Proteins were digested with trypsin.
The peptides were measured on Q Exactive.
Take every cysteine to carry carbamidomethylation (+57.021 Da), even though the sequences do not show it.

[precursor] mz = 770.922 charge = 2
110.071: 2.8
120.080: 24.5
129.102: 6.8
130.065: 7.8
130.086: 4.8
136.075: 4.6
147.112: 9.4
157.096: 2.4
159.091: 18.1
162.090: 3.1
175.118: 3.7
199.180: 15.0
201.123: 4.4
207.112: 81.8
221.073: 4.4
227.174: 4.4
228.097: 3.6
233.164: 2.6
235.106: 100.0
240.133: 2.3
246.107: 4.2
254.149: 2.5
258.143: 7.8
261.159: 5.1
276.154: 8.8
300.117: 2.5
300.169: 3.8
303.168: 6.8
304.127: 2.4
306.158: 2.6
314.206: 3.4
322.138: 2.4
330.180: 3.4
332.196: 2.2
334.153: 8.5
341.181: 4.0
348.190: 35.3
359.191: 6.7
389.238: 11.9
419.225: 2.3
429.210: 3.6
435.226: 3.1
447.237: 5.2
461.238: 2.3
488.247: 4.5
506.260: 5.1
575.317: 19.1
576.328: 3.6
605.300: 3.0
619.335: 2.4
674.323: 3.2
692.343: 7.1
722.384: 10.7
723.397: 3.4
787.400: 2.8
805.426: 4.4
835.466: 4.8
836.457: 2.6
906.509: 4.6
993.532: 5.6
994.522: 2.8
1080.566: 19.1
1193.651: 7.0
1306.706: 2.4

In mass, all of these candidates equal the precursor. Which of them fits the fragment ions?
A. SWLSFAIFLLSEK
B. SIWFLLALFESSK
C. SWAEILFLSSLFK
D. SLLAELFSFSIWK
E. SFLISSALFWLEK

E, i.e. SFLISSALFWLEK. Match counts for b and y ions: 4 for A, 2 for B, 1 for C, 3 for D and 12 for E.

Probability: 99%
Fragment assignments: b_2+ 235.106; a_2+ 207.112; b_3+ 348.190; imm. F 120.080; y_9+ 1080.566; y_4+ 575.317; imm. W 159.091; int(LI-CO) 199.180; y_3+ 389.238; y_5+ 722.384; y_1+ 147.112; y_2+ 276.154; int(FW) 334.153; y_2-H2O+ 258.143; y_10+ 1193.651; y_1-H2O+ 129.102; int(ISSA) 359.191; y_8+ 993.532; int(LFW) 447.237; int(FL) 261.159; y_6+ 835.466; y_1-NH3+ 130.086; y_7+ 906.509; int(IS) 201.123; int(LI) 227.174; int(SSA) 246.107; int(WL) 300.169; int(SSA-H2O) 228.097; int(WLE) 429.210; int(LIS) 314.206; b_3-H2O+ 330.180; int(FW-CO) 306.158; int(FL-CO) 233.164; int(SALF) 419.225; int(ALF) 332.196